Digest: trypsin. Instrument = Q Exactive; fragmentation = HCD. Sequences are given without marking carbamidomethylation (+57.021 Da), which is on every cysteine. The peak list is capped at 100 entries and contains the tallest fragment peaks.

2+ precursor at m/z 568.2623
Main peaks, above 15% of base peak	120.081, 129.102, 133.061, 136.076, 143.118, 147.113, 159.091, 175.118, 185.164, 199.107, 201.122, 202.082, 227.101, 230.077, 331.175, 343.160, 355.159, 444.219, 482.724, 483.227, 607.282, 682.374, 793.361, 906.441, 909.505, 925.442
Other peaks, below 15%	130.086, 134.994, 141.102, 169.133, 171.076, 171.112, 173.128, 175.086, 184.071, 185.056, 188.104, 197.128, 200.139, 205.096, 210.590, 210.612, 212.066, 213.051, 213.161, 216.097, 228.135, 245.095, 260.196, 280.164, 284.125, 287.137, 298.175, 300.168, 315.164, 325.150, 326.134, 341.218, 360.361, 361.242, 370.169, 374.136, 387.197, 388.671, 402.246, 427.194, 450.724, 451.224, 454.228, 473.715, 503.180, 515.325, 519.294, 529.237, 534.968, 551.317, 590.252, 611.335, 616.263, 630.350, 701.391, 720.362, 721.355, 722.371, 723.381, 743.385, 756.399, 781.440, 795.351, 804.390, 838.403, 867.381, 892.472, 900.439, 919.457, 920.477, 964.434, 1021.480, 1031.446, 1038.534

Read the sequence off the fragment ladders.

With a charge of 2+, the precursor at m/z 568.2623 amounts to 1134.510 Da as a neutral molecule.

y ladder (C-terminus first), start = water + proton (19.018):
y1 175.118: +156.100 = R
y3 387.197: +212.079 = a mass that would fit D + P
y4 444.219: +57.022 = G
y5 607.282: +163.063 = Y
y6 793.361: +186.079 = W
y7 906.441: +113.080 = L/I
y8 1021.480: +115.039 = D
Taking the last y ion from MH+ leaves 114.04 = N

For the b series, read from the N-terminus and start from a proton (1.007):
b2 230.077: +229.070 = a mass that would fit D + N
b3 343.160: +113.083 = L/I
b4 529.237: +186.077 = W

Putting the steps together: NDLWYG[212.079]R. This is not a full sequence. L is written for L/I.

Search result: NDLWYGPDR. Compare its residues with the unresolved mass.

PD weighs 212.080, for the gap of 212.079.
Whole peptide: calculated 1134.509 Da, measured 1134.510.

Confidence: secure
Identified fragments:
175.118  y1
387.197  y3
444.219  y4
607.282  y5
793.361  y6
906.441  y7
1021.480  y8
230.077  b2
343.160  b3
529.237  b4
370.169  y3-NH3
427.194  y4-NH3
590.252  y5-NH3
388.671  y6-NH3^2
212.066  b2-H2O
213.051  b2-NH3
325.150  b3-H2O
326.134  b3-NH3
202.082  a2
315.164  a3
300.168  int. LW
136.076  imm(Y)
159.091  imm(W)